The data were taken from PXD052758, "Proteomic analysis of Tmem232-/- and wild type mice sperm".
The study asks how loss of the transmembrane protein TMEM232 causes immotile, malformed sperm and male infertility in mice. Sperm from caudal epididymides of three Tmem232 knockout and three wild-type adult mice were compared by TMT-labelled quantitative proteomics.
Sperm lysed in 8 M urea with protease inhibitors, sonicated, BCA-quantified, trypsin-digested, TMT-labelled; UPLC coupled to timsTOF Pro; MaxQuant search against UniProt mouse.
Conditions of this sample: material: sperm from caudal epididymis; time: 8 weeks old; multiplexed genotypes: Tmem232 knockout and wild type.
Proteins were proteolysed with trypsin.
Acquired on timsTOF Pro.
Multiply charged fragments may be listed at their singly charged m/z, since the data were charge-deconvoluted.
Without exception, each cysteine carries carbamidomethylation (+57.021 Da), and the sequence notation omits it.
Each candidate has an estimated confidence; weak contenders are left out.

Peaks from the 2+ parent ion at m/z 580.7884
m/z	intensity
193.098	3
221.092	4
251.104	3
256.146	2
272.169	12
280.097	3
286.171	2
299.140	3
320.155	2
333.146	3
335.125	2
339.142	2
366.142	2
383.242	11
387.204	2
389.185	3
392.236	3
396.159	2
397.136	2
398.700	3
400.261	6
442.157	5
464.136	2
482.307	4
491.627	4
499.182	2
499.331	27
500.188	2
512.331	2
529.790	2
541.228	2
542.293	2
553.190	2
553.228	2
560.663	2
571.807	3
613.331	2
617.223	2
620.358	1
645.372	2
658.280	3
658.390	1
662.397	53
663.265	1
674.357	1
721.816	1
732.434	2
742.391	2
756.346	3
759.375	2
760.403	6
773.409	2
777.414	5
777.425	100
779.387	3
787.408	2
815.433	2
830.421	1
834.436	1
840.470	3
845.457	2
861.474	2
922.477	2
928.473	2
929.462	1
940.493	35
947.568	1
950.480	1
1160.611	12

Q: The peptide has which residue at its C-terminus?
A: R, that is, arginine.

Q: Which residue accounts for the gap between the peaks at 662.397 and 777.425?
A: The spacing comes out at 115.028. That corresponds to aspartate (D), residue mass 115.027.

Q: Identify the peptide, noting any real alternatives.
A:
1. GYYDYVKPR (99%)

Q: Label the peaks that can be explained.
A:
193.098	a2
221.092	b2
272.169	y2
366.142	b3-H2O
383.242	y3-NH3
400.261	y3
442.157	internal YYD
482.307	y4-NH3
499.182	b4
499.331	y4
541.228	internal YDYV
645.372	y5-NH3
662.397	y5
760.403	y6-NH3
777.425	y6
922.477	y7-H2O
940.493	y7

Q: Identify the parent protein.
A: 2-oxoglutarate dehydrogenase complex component E1 (Ogdh, Q60597), residues 964 to 972.

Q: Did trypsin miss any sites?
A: None present.